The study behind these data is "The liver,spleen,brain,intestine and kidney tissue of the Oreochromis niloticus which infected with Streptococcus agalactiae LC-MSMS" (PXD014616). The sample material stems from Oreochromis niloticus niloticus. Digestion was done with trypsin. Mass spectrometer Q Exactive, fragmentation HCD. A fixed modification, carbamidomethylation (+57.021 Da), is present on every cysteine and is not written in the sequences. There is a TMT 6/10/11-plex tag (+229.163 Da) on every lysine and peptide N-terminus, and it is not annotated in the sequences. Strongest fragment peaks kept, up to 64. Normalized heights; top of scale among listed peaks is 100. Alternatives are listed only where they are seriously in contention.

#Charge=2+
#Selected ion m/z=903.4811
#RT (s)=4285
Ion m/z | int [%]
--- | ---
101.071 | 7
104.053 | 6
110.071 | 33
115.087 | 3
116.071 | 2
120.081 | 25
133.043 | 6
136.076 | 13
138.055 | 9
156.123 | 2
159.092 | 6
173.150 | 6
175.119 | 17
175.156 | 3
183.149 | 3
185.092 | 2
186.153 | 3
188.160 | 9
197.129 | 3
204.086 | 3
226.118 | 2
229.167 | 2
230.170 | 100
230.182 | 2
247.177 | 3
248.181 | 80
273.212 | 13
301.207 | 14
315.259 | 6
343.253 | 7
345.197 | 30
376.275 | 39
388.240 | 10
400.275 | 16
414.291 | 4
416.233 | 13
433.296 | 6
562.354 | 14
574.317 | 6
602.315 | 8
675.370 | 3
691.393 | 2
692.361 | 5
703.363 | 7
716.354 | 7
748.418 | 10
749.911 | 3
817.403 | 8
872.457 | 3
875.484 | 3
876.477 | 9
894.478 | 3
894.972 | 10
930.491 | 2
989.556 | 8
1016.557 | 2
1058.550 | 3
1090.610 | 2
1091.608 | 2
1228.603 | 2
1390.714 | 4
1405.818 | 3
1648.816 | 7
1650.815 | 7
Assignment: DAWNTIQGEWK (confident)
PTMs: only the fixed ones
Molecular formula: C77[13C]8H126N18[15N]2O23
Intensity explained: 47%
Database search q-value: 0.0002
Taxon: Oreochromis niloticus
Observed mass: 1804.948 Da
Residues the ladder does not order: none
Explained peaks: 230.170: tag ion | 376.275: y1 | 345.197: b1 | 562.354: y2 | 416.233: b2 | 388.240: a2 | 748.418: y4 | 894.972: parent-NH3++ | 876.477: y5 | 817.403: b5 | 602.315: b3 | 989.556: y6 | 101.071: immonium Q | 716.354: b4 | 159.092: immonium W | 574.317: a3 | 1390.714: y9 | 1058.550: b7 | 894.478: parent-H2O++ | 1091.608: y7 isotope | 1090.610: y7 | 930.491: b6 | 691.393: y3